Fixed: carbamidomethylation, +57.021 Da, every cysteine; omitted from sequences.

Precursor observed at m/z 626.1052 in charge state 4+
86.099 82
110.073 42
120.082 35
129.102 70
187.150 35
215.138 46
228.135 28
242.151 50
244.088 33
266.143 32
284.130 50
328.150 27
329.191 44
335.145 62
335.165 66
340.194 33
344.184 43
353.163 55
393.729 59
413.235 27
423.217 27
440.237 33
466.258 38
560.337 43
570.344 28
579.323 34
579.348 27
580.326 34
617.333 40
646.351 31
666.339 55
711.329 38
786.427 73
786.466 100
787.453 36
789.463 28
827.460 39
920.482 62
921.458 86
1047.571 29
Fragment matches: 560.34 [y5+]; 786.43 [y7+ +PE]; 393.73 [y7++]; 353.16 [b3+ +SQH]; 579.32 [b5+ +II]; 789.46 [b7+ +PL]; 129.10 [y1-H2O+]; 335.15 [b3-H2O+]; 328.15 [int PET]; 344.18 [int TLE]; 86.10 [imm. L/I]; 110.07 [imm. H]
Possible peptides:
  SQHIIPLEEVTLELLPETLQAK - 0.60
  anything else - 0.40
Precursor neutral mass: 2500.392 Da

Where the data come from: Taxonomy: Homo sapiens. Protein cleavage by trypsin. Spectra from TripleTOF 5600.